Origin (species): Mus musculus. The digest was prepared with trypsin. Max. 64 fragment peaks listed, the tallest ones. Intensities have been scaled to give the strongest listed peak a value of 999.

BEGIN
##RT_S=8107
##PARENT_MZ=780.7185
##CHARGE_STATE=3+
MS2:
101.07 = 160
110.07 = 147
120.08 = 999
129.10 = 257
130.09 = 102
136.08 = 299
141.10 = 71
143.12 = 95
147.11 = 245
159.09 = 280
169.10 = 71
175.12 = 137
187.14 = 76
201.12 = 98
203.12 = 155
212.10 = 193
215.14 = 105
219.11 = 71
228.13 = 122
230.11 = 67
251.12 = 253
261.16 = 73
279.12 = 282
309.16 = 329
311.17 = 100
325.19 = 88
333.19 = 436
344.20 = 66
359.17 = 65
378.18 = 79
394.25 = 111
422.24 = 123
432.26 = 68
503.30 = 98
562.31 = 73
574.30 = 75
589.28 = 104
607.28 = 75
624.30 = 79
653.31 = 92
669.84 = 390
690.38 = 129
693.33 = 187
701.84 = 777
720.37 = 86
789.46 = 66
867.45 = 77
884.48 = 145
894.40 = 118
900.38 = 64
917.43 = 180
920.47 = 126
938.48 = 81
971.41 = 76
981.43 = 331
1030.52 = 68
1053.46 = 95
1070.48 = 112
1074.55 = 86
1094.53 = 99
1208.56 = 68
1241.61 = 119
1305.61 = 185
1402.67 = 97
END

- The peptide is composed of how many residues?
  Number of residues: 20.

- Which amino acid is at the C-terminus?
  K, that is, lysine.

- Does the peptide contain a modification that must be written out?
  Yes: oxidation on M15.

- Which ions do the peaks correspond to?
  147.11 = y1 +K, 333.19 = y2 +W, 432.26 = y3 +V, 503.30 = y4 +A, 894.40 = y7 +DM[Oxidation]E, 981.43 = y8 +S, 1094.53 = y9 +I, 1208.56 = y10 +N, 1305.61 = y11 +P, 653.31 = y11++, 1402.67 = y12 +P, 701.84 = y12++, 279.12 = b2 +FM, 378.18 = b3 +V, 607.28 = b5 +QT, 720.37 = b6 +I, 867.45 = b7 +F, 938.48 = b8 +A, 129.10 = y1-H2O, 130.09 = y1-NH3, 917.43 = y8-CH4SO, 1030.52 = y9-CH4SO, 1241.61 = y11-CH4SO, 669.84 = y12-CH4SO++, 693.33 = y12-NH3++, 589.28 = b5-H2O, 920.47 = b8-H2O, 251.12 = a2, 141.10 = int AP-CO, 169.10 = int AP, 187.14 = int TI-CO, 201.12 = int IS, 212.10 = int PN, 215.14 = int TI, 219.11 = int FA, 228.13 = int VQ, 230.11 = int QT, 261.16 = int IF, 309.16 = int PPN, 325.19 = int PNI, 359.17 = int MVQ, 422.24 = int PPNI, 624.30 = int PPNISD, 101.07 = immonium Q, 120.08 = immonium F, 159.09 = immonium W

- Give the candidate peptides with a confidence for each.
  FMVQTIFAPPNISDM[Oxidation]EAVWK
Estimated probability: 99%
Also possible: none

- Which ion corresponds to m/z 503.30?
  Ion: y4. m/z: 503.30. Corresponds to the last 4 residues (AVWK), charge 1+.

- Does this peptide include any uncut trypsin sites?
  Missed cleavages: none.

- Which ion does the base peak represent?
  m/z 120.08 corresponds to immonium F, i.e. the immonium ion of phenylalanine.